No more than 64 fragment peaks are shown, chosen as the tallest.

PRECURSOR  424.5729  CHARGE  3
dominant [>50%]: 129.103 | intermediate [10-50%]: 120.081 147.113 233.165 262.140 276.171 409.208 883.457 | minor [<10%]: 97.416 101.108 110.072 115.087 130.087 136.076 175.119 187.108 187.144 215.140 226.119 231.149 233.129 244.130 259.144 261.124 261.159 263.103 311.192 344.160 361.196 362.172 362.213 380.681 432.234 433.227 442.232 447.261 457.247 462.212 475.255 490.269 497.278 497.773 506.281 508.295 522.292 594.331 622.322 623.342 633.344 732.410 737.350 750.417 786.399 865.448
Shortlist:
1) LFKPYTIFDK 0.99
Formula: C64H94N12O15 | Calculated mass: 1270.6962 Da | Precursor error: +0.6 ppm | Matched intensity: 88% | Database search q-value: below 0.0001 | Protein: Bifunctional UDP-sugar hydrolase/5'-nucleotidase (ushA, A0A6L9JNR9) | Residues: 151-160 | Precursor neutral mass: 1270.697 Da | Residues the ladder does not order: L1-F2
Peaks accounted for: {"101.11": "imm K", "120.08": "imm F", "129.10": "y1-H2O+", "130.09": "y1-NH3+", "136.08": "imm Y", "147.11": "y1+", "187.14": "int(TI-CO)", "215.14": "int(TI)", "233.13": "int(PY-CO)", "233.17": "a2+", "244.13": "y2-H2O+", "261.12": "int(PY)", "261.16": "b2+", "262.14": "y2+", "263.10": "int(FD)", "276.17": "int(FK)", "344.16": "int(PYT-H2O)", "362.17": "int(PYT)", "362.21": "int(TIF)", "409.21": "y3+", "433.23": "y7-H2O++", "442.23": "y7++", "475.26": "int(PYTI)", "490.27": "int(KPYT)", "497.28": "b8-NH3++", "497.77": "b8-NH3++ isotope", "506.28": "y8++", "522.29": "y4+", "622.32": "int(PYTIF)", "623.34": "y5+", "732.41": "b6-H2O+", "737.35": "int(PYTIFD)", "750.42": "b6+", "786.40": "y6+", "865.45": "y7-H2O+", "883.46": "y7+"}

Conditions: The origin of the sample is Photorhabdus laumondii. Proteolysis was carried out with trypsin. Instrument for these spectra: Q Exactive.